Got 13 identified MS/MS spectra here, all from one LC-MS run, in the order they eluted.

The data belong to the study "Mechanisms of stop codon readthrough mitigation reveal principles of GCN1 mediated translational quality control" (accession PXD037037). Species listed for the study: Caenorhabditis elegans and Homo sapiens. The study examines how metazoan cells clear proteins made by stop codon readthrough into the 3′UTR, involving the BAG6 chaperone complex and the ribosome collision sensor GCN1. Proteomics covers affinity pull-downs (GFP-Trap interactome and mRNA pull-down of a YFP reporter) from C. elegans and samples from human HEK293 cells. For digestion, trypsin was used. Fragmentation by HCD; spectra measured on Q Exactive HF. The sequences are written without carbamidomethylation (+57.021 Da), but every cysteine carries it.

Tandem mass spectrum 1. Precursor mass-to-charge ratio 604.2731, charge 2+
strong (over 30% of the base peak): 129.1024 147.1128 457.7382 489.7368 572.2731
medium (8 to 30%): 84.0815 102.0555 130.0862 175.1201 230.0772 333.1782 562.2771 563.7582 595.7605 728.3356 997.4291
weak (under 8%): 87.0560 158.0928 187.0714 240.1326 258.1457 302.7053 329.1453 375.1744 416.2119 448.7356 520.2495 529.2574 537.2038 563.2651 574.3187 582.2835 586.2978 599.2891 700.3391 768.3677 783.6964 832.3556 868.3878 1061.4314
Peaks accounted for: {"84.0815": "imm(K-NH3)", "87.0560": "a1", "102.0555": "imm(E)", "129.1024": "y1-H2O", "130.0862": "y1-NH3", "147.1128": "y1", "230.0772": "b2", "258.1457": "y2-H2O", "329.1453": "b3", "333.1782": "y3", "416.2119": "y4-CH4SO", "457.7382": "y8-CH4SO²⁺", "489.7368": "y8²⁺", "572.2731": "precursor-CH4SO²⁺", "595.7605": "precursor-NH3²⁺", "599.2891": "b5", "700.3391": "a6", "728.3356": "b6", "868.3878": "b8-CH4SO", "997.4291": "b9-CH4SO", "1061.4314": "b9"}
Assignment: NDVRNEM(+15.99)GEK
Match confidence: 99%

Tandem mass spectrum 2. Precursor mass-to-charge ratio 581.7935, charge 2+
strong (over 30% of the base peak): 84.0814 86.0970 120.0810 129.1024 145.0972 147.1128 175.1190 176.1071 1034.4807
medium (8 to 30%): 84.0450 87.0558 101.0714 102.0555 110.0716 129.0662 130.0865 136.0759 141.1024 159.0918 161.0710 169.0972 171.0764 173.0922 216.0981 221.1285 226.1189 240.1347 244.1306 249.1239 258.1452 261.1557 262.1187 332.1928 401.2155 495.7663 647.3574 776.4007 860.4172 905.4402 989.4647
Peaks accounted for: {"84.0450": "imm(E-H2O)", "84.0814": "imm(K-NH3)", "86.0970": "imm(L/I)", "102.0555": "imm(E)", "175.1190": "y1", "240.1347": "b2-H2O", "258.1452": "b2", "647.3574": "y5", "776.4007": "y6", "905.4402": "y7", "1034.4807": "y8"}
Assignment: KEEELMVER
Match confidence: 99%

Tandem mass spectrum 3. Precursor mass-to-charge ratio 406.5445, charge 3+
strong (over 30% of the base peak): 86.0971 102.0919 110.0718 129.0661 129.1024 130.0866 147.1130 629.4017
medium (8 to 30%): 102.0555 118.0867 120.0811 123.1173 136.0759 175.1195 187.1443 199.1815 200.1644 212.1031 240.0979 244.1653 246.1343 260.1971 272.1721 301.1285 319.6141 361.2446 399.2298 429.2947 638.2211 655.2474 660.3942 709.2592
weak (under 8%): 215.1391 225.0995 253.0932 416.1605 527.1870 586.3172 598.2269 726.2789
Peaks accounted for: {"86.0971": "imm(L/I)", "102.0555": "a1", "110.0718": "imm(H)", "129.1024": "y1-H2O", "130.0866": "y1-NH3", "136.0759": "imm(Y)", "147.1130": "y1", "187.1443": "internal LT-CO", "215.1391": "internal LT", "225.0995": "internal HD-CO", "240.0979": "b2-H2O", "253.0932": "internal HD", "260.1971": "y2", "301.1285": "internal YH", "361.2446": "y3", "399.2298": "y7²⁺", "655.2474": "b5-H2O", "660.3942": "y6", "726.2789": "b6-H2O"}
Assignment: EQYHDALTIK
Match confidence: 99%

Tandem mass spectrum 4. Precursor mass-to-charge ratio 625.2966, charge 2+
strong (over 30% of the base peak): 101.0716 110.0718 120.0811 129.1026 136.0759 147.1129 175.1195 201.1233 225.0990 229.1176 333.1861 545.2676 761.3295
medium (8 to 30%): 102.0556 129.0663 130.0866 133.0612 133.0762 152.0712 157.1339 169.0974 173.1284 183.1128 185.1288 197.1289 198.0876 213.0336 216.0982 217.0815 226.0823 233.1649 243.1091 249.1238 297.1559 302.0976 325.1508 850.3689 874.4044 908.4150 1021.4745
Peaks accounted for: {"101.0716": "a1", "120.0811": "imm(F)", "175.1195": "y1", "225.0990": "b2-H2O", "226.0823": "b2-NH3", "243.1091": "b2", "325.1508": "b3-NH3", "333.1861": "y3", "545.2676": "y5", "761.3295": "y7", "908.4150": "y8"}
Assignment: QNVFTDPDTGR
Match confidence: 99%

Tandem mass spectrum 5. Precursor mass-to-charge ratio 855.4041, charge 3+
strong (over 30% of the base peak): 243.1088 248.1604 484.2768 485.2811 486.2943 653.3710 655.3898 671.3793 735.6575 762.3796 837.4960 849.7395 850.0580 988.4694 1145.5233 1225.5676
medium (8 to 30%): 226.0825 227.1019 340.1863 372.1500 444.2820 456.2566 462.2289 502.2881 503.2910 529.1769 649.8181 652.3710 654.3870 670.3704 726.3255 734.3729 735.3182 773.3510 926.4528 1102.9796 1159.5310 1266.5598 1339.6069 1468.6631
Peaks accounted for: {"248.1604": "y2", "456.2566": "y7²⁺", "649.8181": "y10²⁺", "762.3796": "b6", "988.4694": "b8", "1266.5598": "b10"}
Assignment: RYLEAEPEYDEEEHREQITK
Match confidence: 90%

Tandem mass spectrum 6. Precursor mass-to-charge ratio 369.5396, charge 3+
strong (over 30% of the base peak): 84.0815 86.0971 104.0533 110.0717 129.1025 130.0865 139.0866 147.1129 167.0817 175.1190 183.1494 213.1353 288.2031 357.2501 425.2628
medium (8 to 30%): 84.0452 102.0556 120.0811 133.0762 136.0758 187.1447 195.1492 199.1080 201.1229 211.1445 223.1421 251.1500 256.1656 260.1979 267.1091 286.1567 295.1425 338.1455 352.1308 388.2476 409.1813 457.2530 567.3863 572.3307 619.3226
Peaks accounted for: {"84.0452": "imm(E-H2O)", "84.0815": "imm(K-NH3)", "86.0971": "imm(L/I)", "102.0556": "imm(E)", "104.0533": "imm(M)", "110.0717": "imm(H)", "129.1025": "y1-H2O", "130.0865": "y1-NH3", "147.1129": "y1", "260.1979": "y2", "338.1455": "internal AEH", "357.2501": "y3", "388.2476": "y7²⁺", "409.1813": "internal AEHA", "567.3863": "y5"}
Assignment: MAEHAPIPIK
Match confidence: 99%

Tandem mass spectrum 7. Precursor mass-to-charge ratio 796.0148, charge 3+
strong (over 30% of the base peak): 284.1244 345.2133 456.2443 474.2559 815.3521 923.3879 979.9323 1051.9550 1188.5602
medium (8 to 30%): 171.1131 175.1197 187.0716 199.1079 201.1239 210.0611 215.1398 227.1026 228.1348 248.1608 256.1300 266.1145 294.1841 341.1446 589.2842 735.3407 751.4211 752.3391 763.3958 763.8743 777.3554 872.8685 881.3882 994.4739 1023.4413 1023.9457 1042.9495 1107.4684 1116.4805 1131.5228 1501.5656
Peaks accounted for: {"171.1131": "internal PT-CO", "187.0716": "internal EG", "199.1079": "internal PT", "201.1239": "internal SL", "215.1398": "internal LT", "227.1026": "internal PE", "248.1608": "y2", "256.1300": "a3", "266.1145": "b3-H2O", "284.1244": "b3", "341.1446": "b4", "345.2133": "y3", "456.2443": "y4-H2O", "474.2559": "y4", "589.2842": "y5", "735.3407": "y13²⁺", "752.3391": "y6", "815.3521": "y14²⁺", "872.8685": "y15²⁺", "881.3882": "y7", "923.3879": "y16²⁺", "979.9323": "y17²⁺", "994.4739": "y8", "1023.4413": "y18²⁺", "1023.9457": "y18²⁺ iso1", "1042.9495": "y19-H2O²⁺", "1051.9550": "y19²⁺", "1107.4684": "y20-H2O²⁺", "1116.4805": "y20²⁺", "1131.5228": "y9", "1188.5602": "y10"}
Assignment: GPEGSLTDCSGHGHLEYDEPTK
Match confidence: 99%

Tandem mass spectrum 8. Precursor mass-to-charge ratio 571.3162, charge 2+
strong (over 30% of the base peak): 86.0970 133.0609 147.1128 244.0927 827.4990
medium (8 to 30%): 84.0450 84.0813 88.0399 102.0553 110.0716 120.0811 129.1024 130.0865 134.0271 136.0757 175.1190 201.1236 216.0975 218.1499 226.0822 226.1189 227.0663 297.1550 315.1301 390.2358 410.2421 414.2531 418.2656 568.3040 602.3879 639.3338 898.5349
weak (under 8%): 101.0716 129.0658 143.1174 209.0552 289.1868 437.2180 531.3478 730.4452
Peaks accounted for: {"84.0450": "imm(Q-NH3)", "84.0813": "imm(K-NH3)", "86.0970": "imm(L/I)", "88.0399": "a1", "101.0716": "imm(Q)", "129.1024": "y1-H2O", "130.0865": "y1-NH3", "147.1128": "y1", "201.1236": "internal IS", "216.0975": "a2", "226.0822": "b2-H2O", "226.1189": "internal PQ", "227.0663": "b2-NH3", "244.0927": "b2", "297.1550": "internal QAP", "315.1301": "b3", "410.2421": "internal PQAI", "414.2531": "y8²⁺", "418.2656": "y4", "531.3478": "y5", "602.3879": "y6", "730.4452": "y7", "827.4990": "y8", "898.5349": "y9"}
Assignment: DQAPQAISALK
Match confidence: 98%

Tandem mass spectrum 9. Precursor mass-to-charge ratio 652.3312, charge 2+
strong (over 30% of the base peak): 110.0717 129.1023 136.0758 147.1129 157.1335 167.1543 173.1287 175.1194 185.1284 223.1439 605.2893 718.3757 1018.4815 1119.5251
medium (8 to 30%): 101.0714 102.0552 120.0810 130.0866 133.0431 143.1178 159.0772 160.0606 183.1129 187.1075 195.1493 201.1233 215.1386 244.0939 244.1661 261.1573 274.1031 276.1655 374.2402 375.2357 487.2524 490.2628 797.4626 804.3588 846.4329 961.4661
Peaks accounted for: {"101.0714": "imm(Q)", "157.1335": "a2", "159.0772": "internal TG", "173.1287": "internal VT-CO", "175.1194": "y1", "183.1129": "internal VT-H2O", "185.1284": "b2", "201.1233": "internal VT", "215.1386": "internal LT", "244.0939": "internal DQ", "274.1031": "internal TGD", "276.1655": "y2", "375.2357": "y3", "490.2628": "y4", "605.2893": "y5", "718.3757": "y6", "846.4329": "y7", "961.4661": "y8", "1018.4815": "y9", "1119.5251": "y10"}
Assignment: ALTGDQLDDVTR
Match confidence: 99%

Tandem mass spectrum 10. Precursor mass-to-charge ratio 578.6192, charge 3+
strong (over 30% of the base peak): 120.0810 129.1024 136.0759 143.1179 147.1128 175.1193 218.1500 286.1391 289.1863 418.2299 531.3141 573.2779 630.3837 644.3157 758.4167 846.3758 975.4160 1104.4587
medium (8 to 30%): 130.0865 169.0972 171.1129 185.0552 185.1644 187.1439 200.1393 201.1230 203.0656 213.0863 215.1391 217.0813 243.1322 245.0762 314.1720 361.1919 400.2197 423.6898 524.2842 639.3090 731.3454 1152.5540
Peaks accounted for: {"120.0810": "imm(F)", "129.1024": "y1-H2O", "130.0865": "y1-NH3", "147.1128": "y1", "185.0552": "internal SD-H2O", "200.1393": "y2-H2O", "201.1230": "y2-NH3", "203.0656": "internal SD", "213.0863": "internal PD", "215.1391": "internal IE-CO", "217.0813": "internal DE-CO", "218.1500": "y2", "243.1322": "internal IE", "245.0762": "internal DE", "289.1863": "y3", "314.1720": "internal IEA", "400.2197": "y4-H2O", "418.2299": "y4", "423.6898": "b8²⁺", "531.3141": "y5", "573.2779": "b5", "630.3837": "y6", "644.3157": "b6", "731.3454": "b7", "846.3758": "b8", "975.4160": "b9", "1104.4587": "b10"}
Assignment: FGRPDASDEEVIEAAK
Match confidence: 99%

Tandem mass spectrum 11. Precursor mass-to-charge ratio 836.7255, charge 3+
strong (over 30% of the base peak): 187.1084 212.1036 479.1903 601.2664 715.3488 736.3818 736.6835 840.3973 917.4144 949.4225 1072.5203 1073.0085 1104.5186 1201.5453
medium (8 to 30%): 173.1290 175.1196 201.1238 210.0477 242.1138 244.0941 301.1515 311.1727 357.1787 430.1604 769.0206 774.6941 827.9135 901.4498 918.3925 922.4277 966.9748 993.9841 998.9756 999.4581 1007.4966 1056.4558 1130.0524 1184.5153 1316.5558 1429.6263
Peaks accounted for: {"187.1084": "b2", "301.1515": "b3", "311.1727": "internal VNP", "357.1787": "internal IDQ", "479.1903": "y4", "601.2664": "y10²⁺", "736.6835": "y19³⁺", "774.6941": "y20³⁺", "840.3973": "y14²⁺", "949.4225": "y16²⁺", "966.9748": "y17-CH4SO²⁺", "998.9756": "y17²⁺", "1056.4558": "y9-NH3", "1072.5203": "y19-CH4SO²⁺", "1104.5186": "y19²⁺", "1184.5153": "y10-NH3", "1201.5453": "y10", "1316.5558": "y11", "1429.6263": "y12"}
Assignment: SVNPNVAM(+15.99)HLIDQRPPEDCGDK
Match confidence: 90%

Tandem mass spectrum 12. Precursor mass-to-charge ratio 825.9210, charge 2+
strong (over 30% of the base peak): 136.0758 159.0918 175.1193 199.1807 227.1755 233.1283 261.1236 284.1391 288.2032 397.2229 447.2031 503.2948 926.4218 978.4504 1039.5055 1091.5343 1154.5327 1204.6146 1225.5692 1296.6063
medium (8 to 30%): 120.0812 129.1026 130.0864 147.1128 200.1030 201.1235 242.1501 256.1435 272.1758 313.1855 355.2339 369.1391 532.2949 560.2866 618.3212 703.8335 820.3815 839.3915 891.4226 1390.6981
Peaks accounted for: {"136.0758": "imm(Y)", "175.1193": "y1", "199.1807": "a2", "227.1755": "b2", "288.2032": "y2", "313.1855": "internal LQA", "355.2339": "b3", "703.8335": "y13-H2O²⁺", "839.3915": "y7", "926.4218": "y8", "1039.5055": "y9", "1154.5327": "y10", "1225.5692": "y11", "1296.6063": "y12"}
Assignment: LLQAADLSGYESDLR
Match confidence: 99%
Probable second peptide in the scan: YPWIISASDDQTVR, charge 2, m/z 825.91; its peaks: b2 261.1236, b3 447.2031, y4 503.2948, b4 560.2866, y5 618.3212, y7 820.3815, y8 891.4226, y9 978.4504, y10 1091.5343, y11 1204.6146, y12 1390.6981

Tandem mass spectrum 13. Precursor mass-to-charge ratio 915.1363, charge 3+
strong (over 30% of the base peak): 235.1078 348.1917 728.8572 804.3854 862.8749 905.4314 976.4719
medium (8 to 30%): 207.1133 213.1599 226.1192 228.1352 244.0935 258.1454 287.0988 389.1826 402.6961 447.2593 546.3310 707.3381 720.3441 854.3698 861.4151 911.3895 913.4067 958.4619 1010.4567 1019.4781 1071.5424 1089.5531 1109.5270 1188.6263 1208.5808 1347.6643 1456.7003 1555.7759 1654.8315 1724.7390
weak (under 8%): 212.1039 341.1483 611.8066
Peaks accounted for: {"207.1133": "a2", "213.1599": "internal IV", "228.1352": "internal IN", "235.1078": "b2", "244.0935": "internal NE", "348.1917": "b3", "402.6961": "y7²⁺", "447.2593": "b4", "546.3310": "b5", "707.3381": "y6", "720.3441": "b13-NH3²⁺", "728.8572": "b13²⁺", "804.3854": "y7", "905.4314": "y8", "958.4619": "y9-H2O", "976.4719": "y9", "1071.5424": "y10-H2O", "1089.5531": "y10", "1188.6263": "y11", "1456.7003": "b13", "1555.7759": "b14", "1654.8315": "b15"}
Assignment: SFIVVDINHSTNEVVLATPSTEQSR
Match confidence: 90%